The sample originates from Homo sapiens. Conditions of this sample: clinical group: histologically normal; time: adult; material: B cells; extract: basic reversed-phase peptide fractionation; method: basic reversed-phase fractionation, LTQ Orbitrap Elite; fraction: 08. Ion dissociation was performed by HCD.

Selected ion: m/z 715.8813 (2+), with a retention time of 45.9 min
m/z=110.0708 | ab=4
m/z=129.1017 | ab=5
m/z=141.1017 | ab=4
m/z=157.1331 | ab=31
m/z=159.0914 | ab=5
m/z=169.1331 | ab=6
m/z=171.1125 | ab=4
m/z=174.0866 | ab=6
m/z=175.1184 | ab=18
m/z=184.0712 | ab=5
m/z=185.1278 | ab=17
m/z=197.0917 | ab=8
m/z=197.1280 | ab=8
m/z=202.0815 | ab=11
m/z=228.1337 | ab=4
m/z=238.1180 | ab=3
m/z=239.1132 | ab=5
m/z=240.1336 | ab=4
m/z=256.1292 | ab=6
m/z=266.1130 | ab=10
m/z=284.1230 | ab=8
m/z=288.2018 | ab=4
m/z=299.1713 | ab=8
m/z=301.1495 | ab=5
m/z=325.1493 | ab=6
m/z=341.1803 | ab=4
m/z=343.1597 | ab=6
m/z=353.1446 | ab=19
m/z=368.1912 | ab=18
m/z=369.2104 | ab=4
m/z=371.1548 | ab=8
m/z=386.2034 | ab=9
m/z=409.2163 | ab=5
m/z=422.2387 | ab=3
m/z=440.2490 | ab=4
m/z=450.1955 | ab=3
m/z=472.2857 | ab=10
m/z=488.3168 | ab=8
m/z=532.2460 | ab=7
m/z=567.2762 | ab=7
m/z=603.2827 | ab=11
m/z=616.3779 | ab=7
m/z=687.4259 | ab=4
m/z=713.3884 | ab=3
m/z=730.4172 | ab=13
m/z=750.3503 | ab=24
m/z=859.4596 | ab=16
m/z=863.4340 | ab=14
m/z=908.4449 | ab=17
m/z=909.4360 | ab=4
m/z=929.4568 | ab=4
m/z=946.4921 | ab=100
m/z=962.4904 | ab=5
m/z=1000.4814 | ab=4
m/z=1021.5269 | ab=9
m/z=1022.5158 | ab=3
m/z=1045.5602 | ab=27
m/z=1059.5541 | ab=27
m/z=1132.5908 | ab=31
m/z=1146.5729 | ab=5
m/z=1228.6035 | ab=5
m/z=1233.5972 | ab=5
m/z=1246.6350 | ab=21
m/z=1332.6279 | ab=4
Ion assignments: 157.1331: a2+ | 174.0866: internal-NS-CO | 175.1184: y1+ | 184.0712: internal-NS-H2O | 185.1278: b2+ | 202.0815: internal-NS | 228.1337: internal-LN | 288.2018: y2+ | 299.1713: b3+ | 301.1495: internal-NSV | 368.1912: b4-H2O+ | 386.2034: b4+ | 488.3168: y4+ | 616.3779: y5+ | 713.3884: y6-NH3+ | 730.4172: y6+ | 859.4596: y7+ | 929.4568: y8-NH3+ | 946.4921: y8+ | 1045.5602: y9+ | 1132.5908: y10+ | 1246.6350: y11+
Candidates, best first: {"ALNSVSENQSLLR": "99%"}
PTMs: none | Taxon: Homo sapiens | Neutral mass: 1429.748 Da